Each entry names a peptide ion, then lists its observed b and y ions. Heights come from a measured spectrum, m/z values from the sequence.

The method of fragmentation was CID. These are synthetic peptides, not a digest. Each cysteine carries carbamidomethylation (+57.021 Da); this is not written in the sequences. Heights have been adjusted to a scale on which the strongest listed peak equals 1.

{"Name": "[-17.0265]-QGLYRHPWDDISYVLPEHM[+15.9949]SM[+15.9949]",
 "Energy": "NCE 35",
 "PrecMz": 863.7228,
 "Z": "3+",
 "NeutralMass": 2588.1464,
 "MZ": [1453.634,1451.670,1338.607,1251.554,1239.564,1225.523,1212.557,1169.042,1154.512,1138.491,1136.527,1095.524,1072.980,1026.994,1021.500,975.427,962.473,926.400,913.947,877.874,876.359,835.421,807.870,784.834,763.275,738.368,727.321,726.339,682.823,669.807,666.222,626.281,601.309,569.749,568.767,537.180,511.254,445.208,400.121,382.141,253.085],
 "i": [0.020,0.010,0.030,0.030,0.010,0.080,0.050,0.050,0.010,0.080,0.060,0.030,0.030,0.020,0.070,0.110,0.030,0.050,0.630,0.060,0.190,0.720,1.000,0.050,0.550,0.190,0.070,0.240,0.280,0.080,0.030,0.380,0.060,0.020,0.070,0.060,0.020,0.010,0.010,0.010,0.010],
 "label": ["y12+","b12+","y11+","b10+","y20++","y10+","b20++","b19++","y18++","y9+","b9+","b18++","y17++","b17++","b8+","y8+","b16++","y15++","b15++","y14++","y7+","b7+","b13++","y13++","y6+","b6+","y12++","b12++","b11++","y11++","y5+","b10++","b5+","y9++","b9++","y4+","b8++","b4+","y3+","y6++","y2+"]}

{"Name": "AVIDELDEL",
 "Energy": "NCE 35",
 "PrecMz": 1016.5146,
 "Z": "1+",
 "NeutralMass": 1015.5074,
 "MZ": [885.420,846.409,756.377,733.325,641.350,618.298,528.266,489.255,399.224],
 "i": [1.000,0.080,0.340,0.050,0.190,0.020,0.120,0.010,0.010],
 "label": ["b8+","y7+","b7+","y6+","b6+","y5+","b5+","y4+","b4+"]}

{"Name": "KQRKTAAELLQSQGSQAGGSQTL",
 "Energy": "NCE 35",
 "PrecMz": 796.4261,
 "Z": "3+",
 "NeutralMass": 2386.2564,
 "MZ": [1474.750,1361.666,1267.748,1248.582,1139.690,1130.088,1128.588,1120.523,1078.064,1066.059,1033.491,1026.605,1014.035,970.519,942.008,913.521,905.432,877.979,848.411,813.950,784.479,770.434,761.379,741.923,713.442,677.894,642.405,634.378,633.320,570.348,562.283,541.357,513.806,505.262,457.264,448.240,413.262,392.743,357.224,233.150],
 "i": [0.040,0.030,0.010,0.061,0.020,0.071,0.101,0.162,1.000,0.030,0.071,0.020,0.343,0.273,0.202,0.454,0.091,0.303,0.020,0.081,0.475,0.101,0.040,0.424,0.212,0.182,0.010,0.616,0.071,0.374,0.050,0.040,0.182,0.050,0.071,0.020,0.030,0.030,0.010,0.020],
 "label": ["y15+","y14+","b11+","y13+","b10+","y22++","b22++","y12+","b21++","y21++","y11+","b9+","b20++","b19++","b18++","b8+","y10+","b16++","y9+","b15++","b7+","b14++","y8+","b13++","b6+","b12++","b5+","b11++","y7+","b10++","y6+","b4+","b9++","y5+","b8++","y4+","b3+","b7++","b6++","y2+"]}

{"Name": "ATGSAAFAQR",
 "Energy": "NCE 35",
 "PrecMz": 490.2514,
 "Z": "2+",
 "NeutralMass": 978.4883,
 "MZ": [807.411,805.384,750.389,677.325,663.357,606.288,592.320,521.283,459.220,454.733,404.209,388.183,375.698,374.215,332.182,317.146,303.178,230.114,175.119,173.092],
 "i": [0.730,0.090,0.120,0.070,0.440,0.130,0.990,1.000,0.380,0.210,0.220,0.240,0.110,0.520,0.020,0.140,0.210,0.020,0.110,0.140],
 "label": ["y8+","b9+","y7+","b8+","y6+","b7+","y5+","y4+","b6+","y9++","y8++","b5+","y7++","y3+","y6++","b4+","y2+","b3+","y1+","b2+"]}

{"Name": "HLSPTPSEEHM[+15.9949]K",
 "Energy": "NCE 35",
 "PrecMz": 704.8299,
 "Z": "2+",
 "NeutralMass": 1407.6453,
 "MZ": [1271.594,1262.547,1158.510,1115.512,1071.478,978.453,873.377,849.410,776.324,689.292,636.300,633.336,631.777,579.758,560.250,558.259,536.283,437.192,431.207,338.182,294.148,251.150],
 "i": [0.033,0.011,1.000,0.056,0.567,0.067,0.133,0.100,0.022,0.044,0.067,0.033,0.078,0.044,0.067,0.033,0.078,0.011,0.056,0.144,0.022,0.444],
 "label": ["y11+","b11+","y10+","b10+","y9+","b9+","y7+","b8+","y6+","y5+","y11++","b6+","b11++","y10++","y4+","b10++","b5+","y7++","y3+","b3+","y2+","b2+"]}